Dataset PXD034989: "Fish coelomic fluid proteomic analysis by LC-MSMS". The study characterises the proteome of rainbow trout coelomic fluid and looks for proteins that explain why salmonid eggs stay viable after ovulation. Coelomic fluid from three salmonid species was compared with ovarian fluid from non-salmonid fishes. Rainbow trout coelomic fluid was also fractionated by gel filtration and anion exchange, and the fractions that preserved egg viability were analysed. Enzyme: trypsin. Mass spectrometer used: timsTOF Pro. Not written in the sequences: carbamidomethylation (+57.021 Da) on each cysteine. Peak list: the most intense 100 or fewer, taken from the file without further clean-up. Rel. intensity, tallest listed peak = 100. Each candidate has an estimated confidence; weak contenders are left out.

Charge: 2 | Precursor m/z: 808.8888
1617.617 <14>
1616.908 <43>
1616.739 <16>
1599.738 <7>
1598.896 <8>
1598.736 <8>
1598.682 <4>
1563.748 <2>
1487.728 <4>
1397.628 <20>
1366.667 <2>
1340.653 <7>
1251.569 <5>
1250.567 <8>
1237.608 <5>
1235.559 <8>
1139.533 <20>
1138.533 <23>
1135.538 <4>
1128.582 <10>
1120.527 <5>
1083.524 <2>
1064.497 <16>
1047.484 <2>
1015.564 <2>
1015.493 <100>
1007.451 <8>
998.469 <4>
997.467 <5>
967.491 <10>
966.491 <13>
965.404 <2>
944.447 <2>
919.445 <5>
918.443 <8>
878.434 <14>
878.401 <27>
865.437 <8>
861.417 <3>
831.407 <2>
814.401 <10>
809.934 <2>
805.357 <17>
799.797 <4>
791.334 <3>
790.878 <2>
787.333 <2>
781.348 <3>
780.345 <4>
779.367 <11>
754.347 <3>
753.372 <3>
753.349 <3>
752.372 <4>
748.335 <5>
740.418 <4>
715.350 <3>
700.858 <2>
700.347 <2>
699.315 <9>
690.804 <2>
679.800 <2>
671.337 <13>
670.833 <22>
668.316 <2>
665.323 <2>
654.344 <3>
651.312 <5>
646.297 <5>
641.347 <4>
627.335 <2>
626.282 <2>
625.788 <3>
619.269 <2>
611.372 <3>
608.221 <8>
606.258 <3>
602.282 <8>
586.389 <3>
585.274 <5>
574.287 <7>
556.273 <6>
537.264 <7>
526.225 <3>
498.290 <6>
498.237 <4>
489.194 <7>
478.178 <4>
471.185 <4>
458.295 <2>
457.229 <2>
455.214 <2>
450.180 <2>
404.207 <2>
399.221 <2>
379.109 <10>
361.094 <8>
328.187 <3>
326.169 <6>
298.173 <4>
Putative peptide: EFPDIPIGYSGHER
Reliability: high, 99%
Not ruled out: none in contention
Modifications: none; Molecular formula: C73H105N19O23; Calculated monoisotopic mass: 1615.7631 Da; Share of listed intensity explained: 32%; Neutral mass: 1615.763 Da; Residues the ladder does not order: P3-D4, G11-R14
Ion assignments: internal-PDI (326.169); b4-18 (471.185); b4 (489.194); y4 (498.237); y10-17(2+) (556.273); a5 (574.287); y5 (585.274); b5 (602.282); y12(2+) (670.833); y12(2+)+i (671.337); y6 (748.335); y7 (805.357); y8 (918.443); y8+i (919.445); y9 (1015.493); y10 (1128.582); y12 (1340.653); y13 (1487.728)
Further peaks fit a co-eluting peptide: AVLVDLEPGTM[+15.9949]DSVR (2+, m/z 809.41): b5 (498.290); b6 (611.372); b7 (740.418); y7 (781.348); y8 (878.401); y9 (1007.451); y10 (1120.527); y11 (1235.559)